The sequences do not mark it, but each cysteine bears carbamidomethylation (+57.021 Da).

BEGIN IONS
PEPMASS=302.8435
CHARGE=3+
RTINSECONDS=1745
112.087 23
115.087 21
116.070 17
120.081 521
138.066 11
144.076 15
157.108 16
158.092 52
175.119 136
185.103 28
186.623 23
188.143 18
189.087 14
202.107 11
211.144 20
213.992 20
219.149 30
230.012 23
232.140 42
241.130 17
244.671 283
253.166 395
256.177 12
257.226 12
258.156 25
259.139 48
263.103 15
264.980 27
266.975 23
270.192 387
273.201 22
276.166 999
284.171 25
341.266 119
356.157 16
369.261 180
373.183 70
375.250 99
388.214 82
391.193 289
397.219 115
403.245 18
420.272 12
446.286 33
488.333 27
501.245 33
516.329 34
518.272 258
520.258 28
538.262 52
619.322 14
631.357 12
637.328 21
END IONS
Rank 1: IRVFDTR
Reliability: near certain, 98%
Mods: none
Mass error: +0.4 ppm
Cleavages seen: 6 of 6
Precursor neutral mass: 905.509 Da
Stretches of unproven order: none
Explained peaks: 112.09 R-NH3 immonium, 120.08 F immonium, 157.11 y1-H2O, 158.09 y1-NH3, 175.12 y1, 253.17 b2-NH3, 256.18 internal-RV, 258.16 y2-H2O, 259.14 y2-NH3, 263.10 internal-FD, 270.19 b2, 276.17 y2, 341.27 a3, 369.26 b3, 373.18 y3-H2O, 388.21 y6-H2O 2+, 391.19 y3, 397.22 y6 2+, 403.25 internal-RVF, 488.33 a4, 516.33 b4, 518.27 internal-RVFD, 538.26 y4, 619.32 y5-H2O, 631.36 b5, 637.33 y5

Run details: Source species: Homo sapiens. Digestion enzyme: trypsin. Fragmented by HCD.